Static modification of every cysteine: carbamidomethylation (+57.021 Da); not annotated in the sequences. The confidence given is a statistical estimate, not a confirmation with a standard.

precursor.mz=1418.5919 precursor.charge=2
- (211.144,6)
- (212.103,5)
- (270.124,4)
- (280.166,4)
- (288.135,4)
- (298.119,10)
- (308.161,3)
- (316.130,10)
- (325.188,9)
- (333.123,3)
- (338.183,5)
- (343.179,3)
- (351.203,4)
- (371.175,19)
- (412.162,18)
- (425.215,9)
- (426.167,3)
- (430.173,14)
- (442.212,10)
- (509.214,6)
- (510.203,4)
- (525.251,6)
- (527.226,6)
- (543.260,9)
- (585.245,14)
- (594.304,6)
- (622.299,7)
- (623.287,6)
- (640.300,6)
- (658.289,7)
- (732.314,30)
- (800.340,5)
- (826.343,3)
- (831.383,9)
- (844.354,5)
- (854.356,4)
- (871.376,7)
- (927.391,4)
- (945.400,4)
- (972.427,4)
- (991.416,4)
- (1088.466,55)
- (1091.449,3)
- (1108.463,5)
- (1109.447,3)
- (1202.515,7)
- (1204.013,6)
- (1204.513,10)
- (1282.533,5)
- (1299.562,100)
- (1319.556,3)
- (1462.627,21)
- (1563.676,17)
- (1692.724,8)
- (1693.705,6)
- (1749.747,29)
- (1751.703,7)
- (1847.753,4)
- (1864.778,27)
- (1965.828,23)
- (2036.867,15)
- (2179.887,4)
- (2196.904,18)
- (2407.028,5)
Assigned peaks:
338.18: y2
425.22: y3
585.25: y4
732.31: y5
831.38: y6
991.42: y7
1088.47: y8
1202.52: y9
1299.56: y10
1462.63: y11
1563.68: y12
1692.72: y13
1749.75: y14
1864.78: y15
1965.83: y16
2036.87: y17
2196.90: y18
2407.03: y20
1204.01: y20++
316.13: b2
430.17: b3
527.23: b4
800.34: b6
871.38: b7
972.43: b8
1282.53: y10-NH3
1847.75: y15-NH3
298.12: b2-H2O
412.16: b3-H2O
509.21: b4-H2O
510.20: b4-NH3
622.30: b5-H2O
623.29: b5-NH3
854.36: b7-NH3
288.14: a2
211.14: internal-PI
212.10: internal-NP
325.19: internal-NPI
333.12: internal-CAT
371.18: internal-PIC
442.21: internal-PICA
543.26: internal-PICAT
658.29: internal-PICATN[+0.9840]
1204.51: y20++ iso1
Putative peptide: EWNPICATN[+0.9840]GETYPNPCVFCSYR
Confidence in the match: 99%
Other candidates: none
Calculated monoisotopic mass: 2835.1727 Da
Error: -1.2 ppm
Share of listed intensity explained: 87%
Bond coverage: 20 of 22
Protein: Kazal-like domain-containing protein (A0A3Q2LLY5)
Protein positions: 52-74
Measured neutral mass: 2835.169 Da
Stretches of unproven order: E1-W2, Y22-R23

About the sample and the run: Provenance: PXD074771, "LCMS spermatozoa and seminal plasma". This one is from Equus caballus. The protease here was trypsin. Data were collected with HCD fragmentation on Q Exactive HF.